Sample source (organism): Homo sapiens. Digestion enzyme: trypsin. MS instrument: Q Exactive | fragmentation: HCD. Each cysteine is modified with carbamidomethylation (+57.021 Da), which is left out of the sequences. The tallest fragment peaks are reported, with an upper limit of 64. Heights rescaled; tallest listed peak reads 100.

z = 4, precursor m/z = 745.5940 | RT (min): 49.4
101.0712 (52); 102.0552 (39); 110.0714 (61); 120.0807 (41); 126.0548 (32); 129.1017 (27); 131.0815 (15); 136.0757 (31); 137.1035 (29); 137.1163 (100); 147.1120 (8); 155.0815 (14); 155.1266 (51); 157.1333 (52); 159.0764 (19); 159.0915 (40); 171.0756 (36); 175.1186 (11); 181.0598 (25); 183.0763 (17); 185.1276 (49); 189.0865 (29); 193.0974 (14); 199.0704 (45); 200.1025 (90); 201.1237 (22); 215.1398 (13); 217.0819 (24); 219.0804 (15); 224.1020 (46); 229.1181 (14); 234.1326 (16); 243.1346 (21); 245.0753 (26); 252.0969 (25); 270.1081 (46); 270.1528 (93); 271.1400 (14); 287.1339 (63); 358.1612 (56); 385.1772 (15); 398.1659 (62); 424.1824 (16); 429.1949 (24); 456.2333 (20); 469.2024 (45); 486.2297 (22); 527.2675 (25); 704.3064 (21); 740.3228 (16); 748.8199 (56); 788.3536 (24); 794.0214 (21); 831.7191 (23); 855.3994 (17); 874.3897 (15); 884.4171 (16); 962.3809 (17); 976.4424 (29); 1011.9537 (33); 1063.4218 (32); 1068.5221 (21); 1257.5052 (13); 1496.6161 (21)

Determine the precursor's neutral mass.
With 1.00728 as the proton mass, (m/z − 1.00728) × 4 = 2978.347 Da.

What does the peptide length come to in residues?
Length: 28 residues.

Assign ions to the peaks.
155.13 y1
270.15 y2
385.18 y3
193.10 y3++
486.23 y4
704.31 y6
962.38 y8
1063.42 y9
1257.51 y11
1496.62 y14
748.82 y14++
874.39 y16++
976.44 y18++
1011.95 y19++
794.02 y22+++
831.72 y23+++
855.40 y24+++
217.08 b2
788.35 b23+++
137.12 y1-H2O
740.32 y14-NH3++
199.07 b2-H2O
270.11 b3-H2O
398.17 b4-H2O
469.20 b5-H2O
102.06 a1
189.09 a2
131.08 internal-SA-CO
157.13 internal-AI-CO
159.08 internal-SA
185.13 internal-AI
200.10 internal-AQ
201.12 internal-DL-CO
215.14 internal-IE-CO
219.08 internal-SM
229.12 internal-DL
243.13 internal-IE
245.08 internal-ED
271.14 internal-AQA
287.13 internal-SAQ
358.16 internal-IED
429.19 internal-AIED
456.23 internal-GFK(+8)D
101.07 imm Q
110.07 imm H
120.08 imm F

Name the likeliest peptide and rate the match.
ESAQAIEDLAGFK(+8)DPAAGHTEESMTDDK(+8)
Assignment confidence: almost certain
Other contenders: none

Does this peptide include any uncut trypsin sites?
None present.

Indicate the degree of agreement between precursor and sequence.
The error is +1.6 ppm relative to the theoretical m/z of 745.5928.

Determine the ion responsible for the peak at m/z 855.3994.
That peak, m/z 855.3994, is y24+++: the last 24 residues (AIEDLAGFKDPAAGHTEESMTDDK), charge 3+.